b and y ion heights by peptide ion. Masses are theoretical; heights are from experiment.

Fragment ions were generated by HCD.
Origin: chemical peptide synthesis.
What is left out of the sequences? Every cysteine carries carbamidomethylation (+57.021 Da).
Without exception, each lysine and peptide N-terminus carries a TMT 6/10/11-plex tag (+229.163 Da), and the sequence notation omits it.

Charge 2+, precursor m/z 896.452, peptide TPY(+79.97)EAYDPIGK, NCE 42
pk 331.218 500 [b1]
pk 376.276 180 [y1]
pk 433.297 539 [y2]
pk 546.381 90 [y3]
pk 643.434 999 [y4]
pk 671.300 20 [b3]
pk 758.461 70 [y5]
pk 800.343 40 [b4]
pk 871.380 40 [b5]
pk 921.524 30 [y6]
pk 992.561 30 [y7]
pk 1034.443 20 [b6]
pk 1149.470 60 [b7]
pk 1461.686 10 [y10]

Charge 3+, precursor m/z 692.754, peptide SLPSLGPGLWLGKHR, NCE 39
pk 175.119 979 [y1]
pk 312.178 100 [y2]
pk 317.202 999 [b1]
pk 430.286 649 [b2]
pk 513.314 100 [y6(2+)]
pk 527.339 90 [b3]
pk 614.371 380 [b4]
pk 646.893 180 [y9(2+)]
pk 675.404 290 [y10(2+)]
pk 726.457 250 [y4]
pk 727.455 310 [b5]
pk 784.477 290 [b6]
pk 823.988 240 [y13(2+)]
pk 839.541 180 [y5]
pk 938.551 130 [b8]
pk 951.572 140 [b14(2+)]
pk 1025.621 220 [y6]
pk 1195.726 140 [y8]
pk 1292.779 120 [y9]
pk 1349.800 170 [y10]
pk 1350.798 140 [b11]
pk 1462.884 110 [y11]

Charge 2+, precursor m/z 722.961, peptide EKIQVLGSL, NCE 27
pk 219.134 30 [y2]
pk 276.155 20 [y3]
pk 359.213 40 [b1]
pk 389.239 40 [y4]
pk 479.310 150 [b4(2+)]
pk 488.308 20 [y5]
pk 528.845 470 [b5(2+)]
pk 585.387 999 [b6(2+)]
pk 613.897 450 [b7(2+)]
pk 616.366 10 [y6]
pk 657.413 639 [b8(2+)]
pk 716.471 20 [b2]
pk 829.555 30 [b3]
pk 1056.682 40 [b5]
pk 1086.708 20 [y8]
pk 1169.766 10 [b6]

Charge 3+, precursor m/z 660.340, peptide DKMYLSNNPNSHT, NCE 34
pk 120.066 70 [y1]
pk 257.124 250 [y2]
pk 344.156 90 [y3]
pk 345.197 350 [b1]
pk 351.731 60 [b2(2+)]
pk 417.251 130 [b3(2+)]
pk 498.783 270 [b4(2+)]
pk 555.252 70 [y5]
pk 555.325 230 [b5(2+)]
pk 598.841 220 [b6(2+)]
pk 655.863 609 [b7(2+)]
pk 712.884 999 [b8(2+)]
pk 761.410 110 [b9(2+)]
pk 817.912 30 [y12(2+)]
pk 818.432 240 [b10(2+)]
pk 833.496 50 [b3]
pk 861.948 70 [b11(2+)]
pk 996.559 50 [b4]
pk 1109.643 30 [b5]
pk 1310.718 40 [b7]
pk 1424.761 40 [b8]

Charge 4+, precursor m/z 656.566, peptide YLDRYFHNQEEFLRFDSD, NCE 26
pk 134.045 242 [y1]
pk 221.077 151 [y2]
pk 389.226 30 [b4(2+)]
pk 446.898 212 [b8(3+)]
pk 450.217 91 [y7(2+)]
pk 489.584 636 [b9(3+)]
pk 532.598 999 [b10(3+)]
pk 575.612 878 [b11(3+)]
pk 612.822 545 [b7(2+)]
pk 621.345 61 [b3]
pk 624.635 182 [b12(3+)]
pk 639.273 212 [y5]
pk 668.306 121 [y15(3+)]
pk 669.843 333 [b8(2+)]
pk 714.364 91 [b14(3+)]
pk 733.873 61 [b9(2+)]
pk 752.357 303 [y6]
pk 798.394 91 [b10(2+)]
pk 801.729 333 [b16(3+)]
pk 830.740 303 [b17(3+)]
pk 862.915 182 [b11(2+)]
pk 899.426 454 [y7]
pk 936.449 91 [b12(2+)]
pk 1028.468 333 [y8]
pk 1157.511 242 [y9]

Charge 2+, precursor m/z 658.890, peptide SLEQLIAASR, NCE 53
pk 175.119 869 [y1]
pk 262.151 170 [y2]
pk 317.202 879 [b1]
pk 333.188 110 [y3]
pk 404.225 160 [y4]
pk 430.286 559 [b2]
pk 517.309 70 [y5]
pk 559.329 999 [b3]
pk 630.393 30 [y6]
pk 687.387 819 [b4]
pk 758.452 40 [y7]
pk 800.472 140 [b5]
pk 887.495 20 [y8]
pk 913.556 10 [b6]

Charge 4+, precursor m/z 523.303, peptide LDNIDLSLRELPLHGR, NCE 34
pk 175.119 50 [y1]
pk 185.103 170 [y3(2+)]
pk 232.140 150 [y2]
pk 290.172 180 [y5(2+)]
pk 343.254 50 [b1]
pk 346.714 50 [y6(2+)]
pk 369.199 460 [y3]
pk 393.232 10 [y10(3+)]
pk 430.926 220 [y11(3+)]
pk 458.281 270 [b2]
pk 469.269 40 [y12(3+)]
pk 482.283 140 [y4]
pk 489.286 20 [y8(2+)]
pk 506.963 10 [y13(3+)]
pk 545.828 90 [y9(2+)]
pk 572.324 999 [b3]
pk 579.336 250 [y5]
pk 589.344 500 [y10(2+)]
pk 635.372 30 [b9(2+)]
pk 645.886 569 [y11(2+)]
pk 685.408 90 [b4]
pk 692.420 30 [y6]
pk 699.893 330 [b10(2+)]
pk 703.399 949 [y12(2+)]
pk 756.435 320 [b11(2+)]
pk 759.941 30 [y13(2+)]
pk 800.435 210 [b5]
pk 804.962 20 [b12(2+)]
pk 821.463 10 [y7]
pk 861.504 70 [b13(2+)]
pk 874.476 20 [y15(2+)]